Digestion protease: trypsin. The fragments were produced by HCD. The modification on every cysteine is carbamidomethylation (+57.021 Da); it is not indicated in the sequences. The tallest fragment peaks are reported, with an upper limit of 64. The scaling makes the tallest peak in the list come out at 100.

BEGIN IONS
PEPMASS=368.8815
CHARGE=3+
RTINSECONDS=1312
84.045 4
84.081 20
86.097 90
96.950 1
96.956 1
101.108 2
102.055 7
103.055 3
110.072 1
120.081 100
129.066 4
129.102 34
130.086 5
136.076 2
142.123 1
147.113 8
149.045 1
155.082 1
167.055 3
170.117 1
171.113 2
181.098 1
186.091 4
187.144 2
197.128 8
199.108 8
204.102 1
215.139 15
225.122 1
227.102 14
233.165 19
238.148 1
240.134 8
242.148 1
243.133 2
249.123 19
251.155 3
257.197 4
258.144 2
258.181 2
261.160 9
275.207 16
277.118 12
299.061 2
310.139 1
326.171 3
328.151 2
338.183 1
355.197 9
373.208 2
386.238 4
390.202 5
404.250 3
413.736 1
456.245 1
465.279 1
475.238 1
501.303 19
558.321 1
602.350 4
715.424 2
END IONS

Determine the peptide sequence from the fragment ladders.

The precursor at m/z 368.8815, charge 3+, has a neutral mass of 1103.623 Da.

Starting from water plus a proton (19.018), the y series reads from the C-terminus:
y1 147.113: +128.095 = K
y2 275.207: +128.094 = K
y3 404.250: +129.043 = E
y4 501.303: +97.053 = P
y5 602.350: +101.047 = T
Last y -> MH+ (whole peptide): 502.28 = an unread stretch

For the b series, read from the N-terminus and start from a proton (1.007):
b2 261.160: +260.153 = a gap that fits F + L/I (order open)
b3 390.202: +129.042 = E

Joining the ladders at b 390.202 and y 602.350: 113.09 = L/I

From these steps alone: [260.153]ELTPEKK. Read L as L or I.

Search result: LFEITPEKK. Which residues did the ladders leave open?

260.153 = LF (calculated 260.152)
Its calculated mass is 1103.623 Da, and the precursor gives 1103.623.

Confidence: confident, 99%
Identified fragments: 84.045 immonium E-H2O, 84.081 immonium K-NH3, 86.097 immonium L/I, 101.108 immonium K, 102.055 immonium E, 120.081 immonium F, 129.102 y1-H2O, 130.086 y1-NH3, 147.113 y1, 171.113 int. TP-CO, 181.098 int. TP-H2O, 187.144 int. IT-CO, 197.128 int. IT-H2O, 199.108 int. TP, 215.139 int. IT, 225.122 int. EI-H2O, 227.102 int. PE, 233.165 a2, 240.134 int. EK-H2O, 242.148 y4-H2O^2+, 243.133 int. EI, 249.123 int. FE-CO, 251.155 y4^2+, 257.197 y2-H2O, 258.144 int. EK, 258.181 y2-NH3, 261.160 b2, 275.207 y2, 277.118 int. FE, 310.139 int. TPE-H2O, 328.151 int. TPE, 355.197 int. PEK, 386.238 y3-H2O, 390.202 b3, 404.250 y3, 413.736 y7-H2O^2+, 456.245 int. TPEK, 501.303 y4, 602.350 y5